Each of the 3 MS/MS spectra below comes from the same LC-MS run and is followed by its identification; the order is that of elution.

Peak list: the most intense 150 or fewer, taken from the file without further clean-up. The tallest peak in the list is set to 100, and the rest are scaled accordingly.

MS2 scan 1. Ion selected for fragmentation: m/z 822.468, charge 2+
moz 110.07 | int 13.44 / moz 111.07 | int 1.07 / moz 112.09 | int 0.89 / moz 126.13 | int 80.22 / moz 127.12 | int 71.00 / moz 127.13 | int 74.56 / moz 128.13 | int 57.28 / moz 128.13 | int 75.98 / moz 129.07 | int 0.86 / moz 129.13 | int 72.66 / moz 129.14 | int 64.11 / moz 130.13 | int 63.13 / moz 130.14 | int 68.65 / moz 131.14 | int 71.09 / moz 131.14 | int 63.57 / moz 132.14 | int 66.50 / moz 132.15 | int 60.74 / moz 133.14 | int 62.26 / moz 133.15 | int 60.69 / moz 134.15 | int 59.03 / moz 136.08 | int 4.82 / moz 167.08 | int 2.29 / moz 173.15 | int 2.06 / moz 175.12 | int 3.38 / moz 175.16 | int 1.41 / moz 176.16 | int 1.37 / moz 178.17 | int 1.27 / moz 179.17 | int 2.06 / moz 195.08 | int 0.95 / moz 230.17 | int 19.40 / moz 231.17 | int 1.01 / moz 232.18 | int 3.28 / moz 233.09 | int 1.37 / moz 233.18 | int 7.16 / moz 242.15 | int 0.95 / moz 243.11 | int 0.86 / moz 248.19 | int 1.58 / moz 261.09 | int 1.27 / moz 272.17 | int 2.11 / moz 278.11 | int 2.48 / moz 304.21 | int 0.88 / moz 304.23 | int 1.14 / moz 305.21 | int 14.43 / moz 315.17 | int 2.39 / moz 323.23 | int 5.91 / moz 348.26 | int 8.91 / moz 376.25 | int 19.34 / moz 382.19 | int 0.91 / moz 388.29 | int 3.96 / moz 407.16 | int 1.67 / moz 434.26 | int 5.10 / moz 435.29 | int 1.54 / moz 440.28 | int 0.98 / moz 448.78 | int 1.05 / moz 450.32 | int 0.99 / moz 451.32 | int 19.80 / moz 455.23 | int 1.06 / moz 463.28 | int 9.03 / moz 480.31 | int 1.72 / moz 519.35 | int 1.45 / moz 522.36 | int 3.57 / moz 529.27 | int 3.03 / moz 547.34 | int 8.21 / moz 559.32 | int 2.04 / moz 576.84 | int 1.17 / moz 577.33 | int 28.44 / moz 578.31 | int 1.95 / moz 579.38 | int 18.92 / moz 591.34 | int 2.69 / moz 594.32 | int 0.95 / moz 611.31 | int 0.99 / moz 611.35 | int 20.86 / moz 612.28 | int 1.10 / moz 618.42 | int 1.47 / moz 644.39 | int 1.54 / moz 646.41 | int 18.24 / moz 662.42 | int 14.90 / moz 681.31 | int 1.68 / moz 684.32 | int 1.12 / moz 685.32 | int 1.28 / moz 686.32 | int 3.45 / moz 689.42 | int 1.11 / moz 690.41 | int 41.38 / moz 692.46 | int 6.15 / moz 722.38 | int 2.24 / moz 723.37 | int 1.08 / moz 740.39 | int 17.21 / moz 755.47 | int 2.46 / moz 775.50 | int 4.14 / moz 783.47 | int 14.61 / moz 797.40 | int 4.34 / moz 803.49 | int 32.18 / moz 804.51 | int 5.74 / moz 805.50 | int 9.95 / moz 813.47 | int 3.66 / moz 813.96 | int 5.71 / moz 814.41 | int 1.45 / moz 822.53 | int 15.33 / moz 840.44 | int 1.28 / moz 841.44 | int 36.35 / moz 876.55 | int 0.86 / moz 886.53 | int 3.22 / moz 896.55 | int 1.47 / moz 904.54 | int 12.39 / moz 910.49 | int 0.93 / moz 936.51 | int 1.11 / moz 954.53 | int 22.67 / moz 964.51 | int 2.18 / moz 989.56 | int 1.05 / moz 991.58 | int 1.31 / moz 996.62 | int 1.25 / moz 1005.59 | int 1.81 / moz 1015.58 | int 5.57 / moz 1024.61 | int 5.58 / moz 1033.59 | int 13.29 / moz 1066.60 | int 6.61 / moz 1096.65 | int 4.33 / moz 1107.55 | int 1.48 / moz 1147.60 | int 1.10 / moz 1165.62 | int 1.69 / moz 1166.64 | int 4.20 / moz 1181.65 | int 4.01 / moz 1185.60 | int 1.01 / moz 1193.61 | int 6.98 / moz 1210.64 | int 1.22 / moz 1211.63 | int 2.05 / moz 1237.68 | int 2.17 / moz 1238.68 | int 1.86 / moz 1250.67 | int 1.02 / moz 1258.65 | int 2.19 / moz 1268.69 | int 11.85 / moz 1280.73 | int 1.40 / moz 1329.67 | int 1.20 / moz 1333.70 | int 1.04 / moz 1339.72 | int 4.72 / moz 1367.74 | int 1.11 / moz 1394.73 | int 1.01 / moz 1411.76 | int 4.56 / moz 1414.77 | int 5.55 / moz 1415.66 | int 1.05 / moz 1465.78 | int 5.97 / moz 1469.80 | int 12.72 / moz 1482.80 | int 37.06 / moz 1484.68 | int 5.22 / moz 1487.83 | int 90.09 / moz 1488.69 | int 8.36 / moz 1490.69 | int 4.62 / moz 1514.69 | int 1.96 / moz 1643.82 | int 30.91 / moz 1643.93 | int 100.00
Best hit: [TMTpro]-ASNIITEC[Carbamidomethyl]K[TMTpro] [99%]
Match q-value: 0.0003
Fragment matches:
* 126.13 = reporter ion
* 127.12 = reporter ion
* 127.13 = reporter ion
* 128.13 = reporter ion
* 128.13 = reporter ion
* 129.13 = reporter ion
* 129.14 = reporter ion
* 130.13 = reporter ion
* 130.14 = reporter ion
* 131.14 = reporter ion
* 131.14 = reporter ion
* 132.14 = reporter ion
* 132.15 = reporter ion
* 133.14 = reporter ion
* 133.15 = reporter ion
* 134.15 = reporter ion
* 305.21 = cleaved tag
* 315.17 = int(SNI)
* 348.26 = a(1)
* 376.25 = b(1)
* 435.29 = a(2)
* 451.32 = y(1)
* 463.28 = b(2)
* 559.32 = b(3)-H2O
* 577.33 = b(3)
* 594.32 = y(2)-NH3
* 611.35 = y(2)
* 662.42 = a(4)
* 690.41 = b(4)
* 722.38 = y(3)-H2O
* 723.37 = y(3)-NH3
* 740.39 = y(3)
* 775.50 = a(5)
* 803.49 = b(5)
* 813.47 = prec-H2O^2+
* 813.96 = prec-NH3^2+
* 841.44 = y(4)
* 876.55 = a(6)
* 886.53 = b(6)-H2O
* 904.54 = b(6)
* 936.51 = y(5)-H2O
* 954.53 = y(5)
* 1005.59 = a(7)
* 1015.58 = b(7)-H2O
* 1033.59 = b(7)
* 1165.62 = a(8)
* 1181.65 = y(7)
* 1193.61 = b(8)
* 1250.67 = y(8)-H2O
* 1268.69 = y(8)
* 1643.93 = prec

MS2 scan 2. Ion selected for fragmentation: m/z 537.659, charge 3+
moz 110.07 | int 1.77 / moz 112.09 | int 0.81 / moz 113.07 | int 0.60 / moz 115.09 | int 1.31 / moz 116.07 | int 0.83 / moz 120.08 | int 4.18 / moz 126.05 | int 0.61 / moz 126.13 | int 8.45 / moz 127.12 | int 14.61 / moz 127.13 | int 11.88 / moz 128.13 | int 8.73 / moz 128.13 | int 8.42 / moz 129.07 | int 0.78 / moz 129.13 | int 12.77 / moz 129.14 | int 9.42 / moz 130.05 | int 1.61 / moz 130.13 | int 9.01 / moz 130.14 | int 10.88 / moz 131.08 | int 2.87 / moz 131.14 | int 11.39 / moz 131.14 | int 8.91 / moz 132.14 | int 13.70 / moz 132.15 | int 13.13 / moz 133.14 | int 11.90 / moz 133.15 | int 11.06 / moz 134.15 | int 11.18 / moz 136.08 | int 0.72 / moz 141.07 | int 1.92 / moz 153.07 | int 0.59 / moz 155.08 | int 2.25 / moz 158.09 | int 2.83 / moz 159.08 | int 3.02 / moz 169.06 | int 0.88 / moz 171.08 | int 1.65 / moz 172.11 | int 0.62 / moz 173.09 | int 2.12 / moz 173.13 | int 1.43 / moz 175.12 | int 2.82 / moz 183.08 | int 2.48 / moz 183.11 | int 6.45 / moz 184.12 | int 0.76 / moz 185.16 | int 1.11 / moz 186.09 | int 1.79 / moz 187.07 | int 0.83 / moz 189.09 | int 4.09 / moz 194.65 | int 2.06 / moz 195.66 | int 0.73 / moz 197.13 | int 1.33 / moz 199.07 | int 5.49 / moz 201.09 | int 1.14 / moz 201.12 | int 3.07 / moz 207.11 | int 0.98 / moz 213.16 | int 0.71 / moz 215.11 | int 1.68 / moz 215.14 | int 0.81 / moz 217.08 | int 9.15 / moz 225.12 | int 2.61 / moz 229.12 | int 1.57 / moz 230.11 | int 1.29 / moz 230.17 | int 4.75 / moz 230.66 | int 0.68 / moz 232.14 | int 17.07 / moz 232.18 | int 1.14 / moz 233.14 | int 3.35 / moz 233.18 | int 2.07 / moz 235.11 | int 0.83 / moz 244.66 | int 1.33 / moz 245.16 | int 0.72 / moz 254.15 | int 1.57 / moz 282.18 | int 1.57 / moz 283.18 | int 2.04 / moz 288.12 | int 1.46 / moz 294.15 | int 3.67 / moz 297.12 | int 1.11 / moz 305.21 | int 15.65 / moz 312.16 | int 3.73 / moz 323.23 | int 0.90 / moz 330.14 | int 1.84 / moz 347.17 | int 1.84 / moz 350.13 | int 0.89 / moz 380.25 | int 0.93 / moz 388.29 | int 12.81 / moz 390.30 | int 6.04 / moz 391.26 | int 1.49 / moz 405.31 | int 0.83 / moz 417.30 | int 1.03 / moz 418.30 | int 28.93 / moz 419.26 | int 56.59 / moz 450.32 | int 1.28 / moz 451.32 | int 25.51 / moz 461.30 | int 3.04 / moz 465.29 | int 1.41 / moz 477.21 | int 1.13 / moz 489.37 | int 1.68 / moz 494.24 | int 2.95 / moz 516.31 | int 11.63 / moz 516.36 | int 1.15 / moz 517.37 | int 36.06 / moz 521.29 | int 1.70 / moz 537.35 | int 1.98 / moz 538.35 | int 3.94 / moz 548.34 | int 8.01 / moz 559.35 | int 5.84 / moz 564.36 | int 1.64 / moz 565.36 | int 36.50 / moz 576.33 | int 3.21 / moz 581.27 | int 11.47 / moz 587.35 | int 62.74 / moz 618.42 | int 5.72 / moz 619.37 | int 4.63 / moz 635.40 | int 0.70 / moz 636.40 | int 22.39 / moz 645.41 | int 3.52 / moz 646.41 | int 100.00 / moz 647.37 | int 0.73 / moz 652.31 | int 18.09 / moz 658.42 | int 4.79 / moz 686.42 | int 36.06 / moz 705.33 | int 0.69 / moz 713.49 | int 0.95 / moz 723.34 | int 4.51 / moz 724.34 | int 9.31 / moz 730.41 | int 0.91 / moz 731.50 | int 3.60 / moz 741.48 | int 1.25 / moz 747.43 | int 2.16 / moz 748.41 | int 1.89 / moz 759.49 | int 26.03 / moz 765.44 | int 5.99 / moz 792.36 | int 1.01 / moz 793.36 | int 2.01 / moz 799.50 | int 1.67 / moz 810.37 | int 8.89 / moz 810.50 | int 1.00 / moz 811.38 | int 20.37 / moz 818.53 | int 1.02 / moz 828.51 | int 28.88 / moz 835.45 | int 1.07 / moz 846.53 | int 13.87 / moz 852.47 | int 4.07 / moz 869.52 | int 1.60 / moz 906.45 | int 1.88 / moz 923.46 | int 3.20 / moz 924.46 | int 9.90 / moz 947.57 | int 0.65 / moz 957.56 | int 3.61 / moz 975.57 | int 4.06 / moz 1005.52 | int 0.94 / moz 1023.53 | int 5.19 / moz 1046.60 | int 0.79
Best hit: [TMTpro]-IVELSEANK[TMTpro] [99%]
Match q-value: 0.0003
Fragment matches:
* 126.13 = reporter ion
* 127.12 = reporter ion
* 127.13 = reporter ion
* 128.13 = reporter ion
* 128.13 = reporter ion
* 129.13 = reporter ion
* 129.14 = reporter ion
* 130.13 = reporter ion
* 130.14 = reporter ion
* 131.14 = reporter ion
* 131.14 = reporter ion
* 132.14 = reporter ion
* 132.15 = reporter ion
* 133.14 = reporter ion
* 133.15 = reporter ion
* 134.15 = reporter ion
* 158.09 = int(AN-CO)
* 173.09 = int(EA-CO)
* 173.13 = int(LS-CO)
* 183.08 = int(EA-H2O)
* 183.11 = int(LS-H2O)
* 184.12 = int(LS-H2O) M+1
* 186.09 = int(AN)
* 189.09 = int(SE-CO)
* 199.07 = int(SE-H2O)
* 201.09 = int(EA)
* 201.12 = int(LS)
* 217.08 = int(SE)
* 229.12 = int(VE)
* 283.18 = y(2)^2+
* 288.12 = int(SEA)
* 305.21 = cleaved tag
* 390.30 = a(1)
* 418.30 = b(1)
* 451.32 = y(1)
* 489.37 = a(2)
* 517.37 = b(2)
* 548.34 = y(2)-NH3
* 565.36 = y(2)
* 618.42 = a(3)
* 619.37 = y(3)-NH3
* 636.40 = y(3)
* 646.41 = b(3)
* 731.50 = a(4)
* 741.48 = b(4)-H2O
* 747.43 = y(4)-H2O
* 748.41 = y(4)-NH3
* 759.49 = b(4)
* 765.44 = y(4)
* 818.53 = a(5)
* 828.51 = b(5)-H2O
* 835.45 = y(5)-NH3
* 846.53 = b(5)
* 852.47 = y(5)
* 947.57 = a(6)
* 957.56 = b(6)-H2O
* 975.57 = b(6)
* 1046.60 = b(7)

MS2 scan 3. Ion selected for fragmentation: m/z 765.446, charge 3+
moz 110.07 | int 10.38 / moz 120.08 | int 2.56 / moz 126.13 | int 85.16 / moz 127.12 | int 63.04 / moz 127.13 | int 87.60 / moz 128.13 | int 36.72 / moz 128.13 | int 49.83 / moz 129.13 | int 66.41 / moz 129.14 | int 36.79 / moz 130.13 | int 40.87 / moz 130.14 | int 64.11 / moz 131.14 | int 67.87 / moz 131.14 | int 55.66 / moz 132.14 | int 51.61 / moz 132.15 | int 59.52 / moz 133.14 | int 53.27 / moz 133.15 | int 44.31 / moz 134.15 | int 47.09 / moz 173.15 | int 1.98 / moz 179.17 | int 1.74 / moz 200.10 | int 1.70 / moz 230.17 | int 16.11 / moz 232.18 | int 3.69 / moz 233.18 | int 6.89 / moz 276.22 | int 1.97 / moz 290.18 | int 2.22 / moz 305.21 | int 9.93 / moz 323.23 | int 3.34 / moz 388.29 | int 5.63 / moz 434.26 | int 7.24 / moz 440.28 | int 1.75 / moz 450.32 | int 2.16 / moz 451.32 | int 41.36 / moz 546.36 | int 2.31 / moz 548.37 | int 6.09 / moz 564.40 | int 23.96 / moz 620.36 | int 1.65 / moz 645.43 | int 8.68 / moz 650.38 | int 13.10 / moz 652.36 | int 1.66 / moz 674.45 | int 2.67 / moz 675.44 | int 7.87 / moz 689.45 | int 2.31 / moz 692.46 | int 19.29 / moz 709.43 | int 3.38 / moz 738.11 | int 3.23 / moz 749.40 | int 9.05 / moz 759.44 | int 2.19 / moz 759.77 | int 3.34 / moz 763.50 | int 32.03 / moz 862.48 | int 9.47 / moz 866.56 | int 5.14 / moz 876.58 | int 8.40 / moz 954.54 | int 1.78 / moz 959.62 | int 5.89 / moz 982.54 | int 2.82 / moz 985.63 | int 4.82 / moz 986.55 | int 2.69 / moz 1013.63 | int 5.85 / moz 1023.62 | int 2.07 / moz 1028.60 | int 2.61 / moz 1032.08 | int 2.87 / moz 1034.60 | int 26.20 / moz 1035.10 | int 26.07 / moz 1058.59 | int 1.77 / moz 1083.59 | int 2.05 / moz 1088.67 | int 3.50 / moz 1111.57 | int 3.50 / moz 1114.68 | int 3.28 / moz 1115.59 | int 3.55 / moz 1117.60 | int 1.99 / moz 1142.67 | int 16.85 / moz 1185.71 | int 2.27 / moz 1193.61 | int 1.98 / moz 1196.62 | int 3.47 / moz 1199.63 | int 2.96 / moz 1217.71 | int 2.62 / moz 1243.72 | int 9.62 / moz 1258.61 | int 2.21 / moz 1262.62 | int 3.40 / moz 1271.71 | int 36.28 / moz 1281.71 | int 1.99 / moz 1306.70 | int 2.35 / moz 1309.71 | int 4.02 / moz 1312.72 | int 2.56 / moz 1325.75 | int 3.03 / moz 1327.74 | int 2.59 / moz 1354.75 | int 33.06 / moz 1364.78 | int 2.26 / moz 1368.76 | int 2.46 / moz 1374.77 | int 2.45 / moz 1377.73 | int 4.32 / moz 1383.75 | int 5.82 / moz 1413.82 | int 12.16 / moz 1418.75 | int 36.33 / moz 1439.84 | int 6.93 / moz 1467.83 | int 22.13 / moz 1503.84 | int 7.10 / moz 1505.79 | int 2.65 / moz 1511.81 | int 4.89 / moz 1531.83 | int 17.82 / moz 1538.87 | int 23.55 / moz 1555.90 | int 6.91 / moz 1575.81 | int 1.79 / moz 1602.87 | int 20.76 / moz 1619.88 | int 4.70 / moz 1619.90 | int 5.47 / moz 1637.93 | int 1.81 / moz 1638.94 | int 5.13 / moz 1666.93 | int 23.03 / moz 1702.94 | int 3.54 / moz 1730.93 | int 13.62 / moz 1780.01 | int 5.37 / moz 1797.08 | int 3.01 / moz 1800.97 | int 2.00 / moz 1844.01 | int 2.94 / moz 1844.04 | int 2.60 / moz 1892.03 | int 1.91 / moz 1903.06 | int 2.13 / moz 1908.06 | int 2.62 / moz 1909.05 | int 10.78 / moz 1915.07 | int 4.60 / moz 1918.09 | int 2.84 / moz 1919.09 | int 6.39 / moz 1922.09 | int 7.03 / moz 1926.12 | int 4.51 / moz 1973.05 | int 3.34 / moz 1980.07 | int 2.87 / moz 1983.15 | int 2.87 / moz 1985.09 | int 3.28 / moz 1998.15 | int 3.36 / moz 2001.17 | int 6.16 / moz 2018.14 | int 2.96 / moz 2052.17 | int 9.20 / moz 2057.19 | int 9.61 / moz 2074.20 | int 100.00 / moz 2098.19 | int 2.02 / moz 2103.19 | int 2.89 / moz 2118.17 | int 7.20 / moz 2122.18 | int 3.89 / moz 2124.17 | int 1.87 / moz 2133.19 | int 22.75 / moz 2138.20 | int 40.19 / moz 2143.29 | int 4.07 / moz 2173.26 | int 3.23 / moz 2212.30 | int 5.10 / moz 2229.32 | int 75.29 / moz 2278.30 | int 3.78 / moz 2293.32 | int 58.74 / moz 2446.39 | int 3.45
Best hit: [TMTpro]-EK[TMTpro]FEEM[Oxidation]IAQIK[TMTpro] [99%]
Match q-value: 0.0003
Fragment matches:
* 120.08 = imm F
* 126.13 = reporter ion
* 127.12 = reporter ion
* 127.13 = reporter ion
* 128.13 = reporter ion
* 128.13 = reporter ion
* 129.13 = reporter ion
* 129.14 = reporter ion
* 130.13 = reporter ion
* 130.14 = reporter ion
* 131.14 = reporter ion
* 131.14 = reporter ion
* 132.14 = reporter ion
* 132.15 = reporter ion
* 133.14 = reporter ion
* 133.15 = reporter ion
* 134.15 = reporter ion
* 305.21 = cleaved tag
* 434.26 = b(1)
* 451.32 = y(1)
* 564.40 = y(2)
* 674.45 = y(3)-H2O
* 675.44 = y(3)-NH3
* 692.46 = y(3)
* 759.44 = prec-H2O^3+
* 759.77 = prec-NH3^3+
* 763.50 = y(4)
* 866.56 = b(2)
* 876.58 = y(5)
* 959.62 = y(6)-CH4SO
* 985.63 = a(3)
* 1013.63 = b(3)
* 1023.62 = y(6)
* 1088.67 = y(7)-CH4SO
* 1114.68 = a(4)
* 1142.67 = b(4)
* 1217.71 = y(8)-CH4SO
* 1243.72 = a(5)
* 1271.71 = b(5)
* 1281.71 = y(8)
* 1354.75 = b(6)-CH4SO
* 1364.78 = y(9)-CH4SO
* 1418.75 = b(6)
* 1467.83 = b(7)-CH4SO
* 1503.84 = a(7)
* 1531.83 = b(7)
* 1538.87 = b(8)-CH4SO
* 1602.87 = b(8)
* 1666.93 = b(9)-CH4SO
* 1702.94 = a(9)
* 1730.93 = b(9)
* 1780.01 = b(10)-CH4SO
* 1797.08 = y(10)-CH4SO
* 1844.01 = b(10)
* 1844.04 = y(10)-NH3

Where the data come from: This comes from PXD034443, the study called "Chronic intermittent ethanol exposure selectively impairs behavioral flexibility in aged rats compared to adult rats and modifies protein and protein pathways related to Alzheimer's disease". Biological source: Rattus norvegicus. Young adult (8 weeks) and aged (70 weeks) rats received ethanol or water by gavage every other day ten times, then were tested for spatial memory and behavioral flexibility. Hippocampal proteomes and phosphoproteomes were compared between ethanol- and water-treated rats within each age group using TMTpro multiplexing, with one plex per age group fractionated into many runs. Sample conditions: material: hippocampus; time: young adult (8 weeks old at start); tmt mix: ethanol gavage and water gavage rats; fraction: 4. The sample was digested using trypsin. Instrument for these spectra: Q Exactive HF.